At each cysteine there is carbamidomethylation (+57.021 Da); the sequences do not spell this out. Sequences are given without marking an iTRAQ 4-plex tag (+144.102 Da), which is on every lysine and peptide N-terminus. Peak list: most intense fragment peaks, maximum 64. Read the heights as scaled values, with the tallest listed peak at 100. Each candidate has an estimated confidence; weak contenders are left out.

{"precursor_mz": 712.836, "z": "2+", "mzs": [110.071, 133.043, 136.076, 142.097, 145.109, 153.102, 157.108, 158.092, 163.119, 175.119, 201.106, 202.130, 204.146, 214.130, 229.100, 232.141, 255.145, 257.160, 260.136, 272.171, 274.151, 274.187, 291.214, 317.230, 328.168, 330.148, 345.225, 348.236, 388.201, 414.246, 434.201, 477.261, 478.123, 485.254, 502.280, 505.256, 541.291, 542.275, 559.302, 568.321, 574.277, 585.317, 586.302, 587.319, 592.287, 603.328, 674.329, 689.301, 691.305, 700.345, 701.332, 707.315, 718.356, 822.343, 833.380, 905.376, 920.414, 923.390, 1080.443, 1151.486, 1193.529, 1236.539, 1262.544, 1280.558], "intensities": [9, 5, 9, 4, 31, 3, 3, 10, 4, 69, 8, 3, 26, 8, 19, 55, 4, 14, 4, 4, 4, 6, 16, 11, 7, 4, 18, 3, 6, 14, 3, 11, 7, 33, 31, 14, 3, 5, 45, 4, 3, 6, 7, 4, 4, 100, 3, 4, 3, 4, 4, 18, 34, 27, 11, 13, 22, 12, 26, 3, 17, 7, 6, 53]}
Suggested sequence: SLCSDDTPMVR [99%]
PTMs: only the fixed ones; Theoretical neutral mass: 1423.6557 Da; Backbone bonds with an ion: 9 of 10; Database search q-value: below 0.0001; Observed mass: 1423.657 Da; Order not fixed by the main ion series: P8-M9
Ion assignments:
- y5, 603.328
- y1, 175.119
- b1, 232.141
- y6, 718.356
- y4-NH3, 485.254
- y4, 502.280
- cleaved tag, 145.109
- b6, 822.343
- y9, 1080.443
- a1, 204.146
- y8, 920.414
- internal-PM, 229.100
- b5, 707.315
- b2, 345.225
- y10, 1193.529
- b3, 505.256
- y2-NH3, 257.160
- b7-H2O, 905.376
- b7, 923.390
- a2, 317.230
- y7, 833.380
- a3, 477.261
- y1-NH3, 158.092
- internal-PM-CO, 201.106
- internal-CSDD, 478.123
- internal-PMV, 328.168
- y5-NH3, 586.302
- y3-NH3, 388.201
- y2, 274.187
- y5-H2O, 585.317
- imm(C(cam)), 133.043
- y6-H2O, 700.345
- b4, 592.287
- internal-TPM, 330.148
- b5-H2O, 689.301
- y6-NH3, 701.332
- y1-H2O, 157.108
- b4-H2O, 574.277
- b9, 1151.486

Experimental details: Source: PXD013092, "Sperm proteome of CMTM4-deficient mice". Sample source (organism): Mus musculus. Recorded for this sample: material: sperm; itraq mix: Cmtm4 knockout and wild type. The protease here was trypsin. Data acquired on Q Exactive.